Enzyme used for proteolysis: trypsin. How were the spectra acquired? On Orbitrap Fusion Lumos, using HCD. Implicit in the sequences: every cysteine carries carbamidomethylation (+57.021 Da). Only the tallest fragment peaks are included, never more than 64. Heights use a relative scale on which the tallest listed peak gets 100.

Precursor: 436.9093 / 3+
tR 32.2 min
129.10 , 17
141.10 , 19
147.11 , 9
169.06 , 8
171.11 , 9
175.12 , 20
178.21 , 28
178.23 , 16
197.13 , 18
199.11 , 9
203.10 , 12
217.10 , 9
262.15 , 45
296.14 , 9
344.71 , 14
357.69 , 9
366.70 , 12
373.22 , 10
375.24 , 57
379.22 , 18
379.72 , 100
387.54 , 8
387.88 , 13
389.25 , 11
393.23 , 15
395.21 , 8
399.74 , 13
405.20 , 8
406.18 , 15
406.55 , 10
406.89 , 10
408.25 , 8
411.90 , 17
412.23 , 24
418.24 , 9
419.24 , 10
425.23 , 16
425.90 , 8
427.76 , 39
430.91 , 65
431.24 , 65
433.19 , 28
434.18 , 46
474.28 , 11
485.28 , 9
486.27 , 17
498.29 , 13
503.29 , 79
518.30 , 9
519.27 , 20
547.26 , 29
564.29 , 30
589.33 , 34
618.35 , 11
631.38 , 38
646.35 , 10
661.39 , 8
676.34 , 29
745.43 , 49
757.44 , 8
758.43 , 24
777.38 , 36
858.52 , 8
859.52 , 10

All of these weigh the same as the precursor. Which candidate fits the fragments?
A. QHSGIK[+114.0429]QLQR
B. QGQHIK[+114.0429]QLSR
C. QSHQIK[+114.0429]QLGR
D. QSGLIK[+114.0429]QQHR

Choice B, QGQHIK[+114.0429]QLSR.

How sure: high, 99%
Marked peaks: 169.06 b2-NH3 | 175.12 y1 | 217.10 b4-H2O(2+) | 262.15 y2 | 296.14 b3-H2O | 373.22 y5(2+) | 375.24 y3 | 395.21 b6-NH3(2+) | 430.91 p-H2O(3+) | 431.24 p-H2O(3+) iso1 | 433.19 b4-H2O | 434.18 b4-NH3 | 485.28 y4-H2O | 486.27 y4-NH3 | 498.29 y7(2+) | 503.29 y4 | 547.26 b5-NH3 | 564.29 b5 | 745.43 y5 | 858.52 y6